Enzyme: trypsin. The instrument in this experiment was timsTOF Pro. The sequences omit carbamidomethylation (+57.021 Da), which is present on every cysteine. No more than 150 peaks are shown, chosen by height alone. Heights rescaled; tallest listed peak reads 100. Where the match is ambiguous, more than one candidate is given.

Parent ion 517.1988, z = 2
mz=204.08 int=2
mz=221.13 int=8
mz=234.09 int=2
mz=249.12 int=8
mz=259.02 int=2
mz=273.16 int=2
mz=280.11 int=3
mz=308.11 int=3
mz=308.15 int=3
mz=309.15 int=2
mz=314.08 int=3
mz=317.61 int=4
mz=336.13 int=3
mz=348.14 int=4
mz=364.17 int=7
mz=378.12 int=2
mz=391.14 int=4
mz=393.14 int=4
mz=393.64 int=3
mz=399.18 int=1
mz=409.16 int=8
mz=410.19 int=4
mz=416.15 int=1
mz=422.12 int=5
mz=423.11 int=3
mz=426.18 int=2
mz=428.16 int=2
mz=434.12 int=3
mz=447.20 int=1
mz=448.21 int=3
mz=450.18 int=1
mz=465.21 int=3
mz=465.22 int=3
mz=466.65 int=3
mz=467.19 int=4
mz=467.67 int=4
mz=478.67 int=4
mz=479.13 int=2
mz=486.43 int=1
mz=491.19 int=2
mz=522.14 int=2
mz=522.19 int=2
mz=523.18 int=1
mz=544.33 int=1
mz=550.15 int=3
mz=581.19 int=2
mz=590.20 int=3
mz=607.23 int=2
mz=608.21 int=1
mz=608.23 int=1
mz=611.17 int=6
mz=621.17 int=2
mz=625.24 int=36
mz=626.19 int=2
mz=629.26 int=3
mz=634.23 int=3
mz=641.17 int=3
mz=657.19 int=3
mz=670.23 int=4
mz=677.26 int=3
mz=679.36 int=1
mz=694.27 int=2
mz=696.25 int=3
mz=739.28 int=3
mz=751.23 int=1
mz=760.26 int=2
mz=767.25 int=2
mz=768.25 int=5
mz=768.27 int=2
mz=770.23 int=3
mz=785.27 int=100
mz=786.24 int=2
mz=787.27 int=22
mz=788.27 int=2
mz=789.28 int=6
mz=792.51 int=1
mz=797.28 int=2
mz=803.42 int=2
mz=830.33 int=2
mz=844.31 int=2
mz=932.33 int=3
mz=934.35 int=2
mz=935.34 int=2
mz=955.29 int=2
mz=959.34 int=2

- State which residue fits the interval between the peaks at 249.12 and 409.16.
  Taking the difference yields 160.04, in agreement with cysteine (C) with carbamidomethylation, residue mass 160.03.

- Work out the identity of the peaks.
  y6 = 785.27; y5 = 625.24; a2 = 221.13; b2 = 249.12; b3 = 409.16; y3 = 364.17; y6-NH3 = 768.25; internal-CCT = 422.12; b3-H2O = 391.14; y6²⁺ = 393.14; b5 = 670.23; y6²⁺ 13C = 393.64; y4 = 465.21; y7 = 932.33; internal-FC-CO = 280.11; internal-FC = 308.11; internal-CCTG = 479.13; y6-H2O = 767.25; y5-H2O = 607.23; y5-NH3 = 608.23; y4-H2O = 447.20

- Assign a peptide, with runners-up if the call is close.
  TFCCTGCK [fairly confident]

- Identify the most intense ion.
  Identity of m/z 785.27: y6 - the last 6 residues (CCTGCK), charge 1+.

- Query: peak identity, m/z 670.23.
  m/z 670.23 is due to b5, that is, the first 5 residues (TFCCT), charge 1+.

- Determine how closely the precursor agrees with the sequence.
  Using the theoretical m/z of 517.1986, one obtains an error of +0.3 ppm.